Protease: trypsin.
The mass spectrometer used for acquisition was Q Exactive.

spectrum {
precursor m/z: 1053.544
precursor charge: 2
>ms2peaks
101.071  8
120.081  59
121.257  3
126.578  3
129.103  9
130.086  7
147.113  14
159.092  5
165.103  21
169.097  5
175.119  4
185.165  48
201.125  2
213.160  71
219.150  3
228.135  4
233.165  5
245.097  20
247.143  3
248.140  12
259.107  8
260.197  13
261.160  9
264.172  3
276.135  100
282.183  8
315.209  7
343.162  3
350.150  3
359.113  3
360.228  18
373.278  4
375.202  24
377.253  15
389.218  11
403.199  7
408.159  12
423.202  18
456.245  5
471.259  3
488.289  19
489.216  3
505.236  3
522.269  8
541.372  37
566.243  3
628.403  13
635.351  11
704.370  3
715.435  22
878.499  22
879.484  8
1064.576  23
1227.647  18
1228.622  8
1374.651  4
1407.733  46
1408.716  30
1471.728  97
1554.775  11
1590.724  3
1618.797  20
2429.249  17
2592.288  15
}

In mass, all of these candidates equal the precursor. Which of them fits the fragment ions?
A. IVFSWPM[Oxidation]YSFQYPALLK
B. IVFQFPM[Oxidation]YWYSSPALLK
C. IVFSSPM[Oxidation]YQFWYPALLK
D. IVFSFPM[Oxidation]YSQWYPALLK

Option B.

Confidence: 99%
Fragment ions:
immonium Q 101.071
immonium F 120.081
y1-H2O 129.103
y1-NH3 130.086
y1 147.113
immonium W 159.092
PA internal 169.097
a2 185.165
b2 213.160
VF-CO internal 219.150
PM[Oxidation] internal 245.097
VF internal 247.143
FQ-CO internal 248.140
y2 260.197
FQ internal 276.135
PAL internal 282.183
SSPA internal 343.162
YW internal 350.150
b3 360.228
y3 373.278
VFQ internal 375.202
PM[Oxidation]Y internal 408.159
FQF internal 423.202
b4-NH3 471.259
b4 488.289
VFQF internal 522.269
y5 541.372
y6 628.403
b5 635.351
y7 715.435
y8 878.499
y9 1064.576
y10 1227.647
y12-CH4SO 1407.733
y12 1471.728
y13 1618.797